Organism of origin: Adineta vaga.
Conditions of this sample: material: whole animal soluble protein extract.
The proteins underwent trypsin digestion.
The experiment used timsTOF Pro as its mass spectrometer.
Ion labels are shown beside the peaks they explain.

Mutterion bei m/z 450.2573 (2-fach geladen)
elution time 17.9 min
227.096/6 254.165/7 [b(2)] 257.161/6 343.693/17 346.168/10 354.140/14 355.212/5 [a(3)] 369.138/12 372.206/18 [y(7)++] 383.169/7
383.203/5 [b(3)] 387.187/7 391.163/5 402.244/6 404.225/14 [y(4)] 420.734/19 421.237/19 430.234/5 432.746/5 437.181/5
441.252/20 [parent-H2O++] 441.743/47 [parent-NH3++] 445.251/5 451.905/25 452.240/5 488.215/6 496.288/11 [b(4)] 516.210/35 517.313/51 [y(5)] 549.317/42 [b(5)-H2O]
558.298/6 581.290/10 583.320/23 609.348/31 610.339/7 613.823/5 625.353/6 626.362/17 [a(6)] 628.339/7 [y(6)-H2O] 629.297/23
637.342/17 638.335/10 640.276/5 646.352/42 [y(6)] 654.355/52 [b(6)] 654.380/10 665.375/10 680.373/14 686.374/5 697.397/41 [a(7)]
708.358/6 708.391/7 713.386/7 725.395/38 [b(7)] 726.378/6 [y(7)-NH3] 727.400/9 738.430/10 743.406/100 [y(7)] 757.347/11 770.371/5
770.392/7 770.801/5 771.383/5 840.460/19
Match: RPELASAR
Match probability: 98%
Mods: none; Formula: C37H66N14O12; Precursor mass error: +1.8 ppm; Explained intensity: 51%; Specificity: one end was not made by the enzyme; Residues whose order the peaks leave open: A5-S6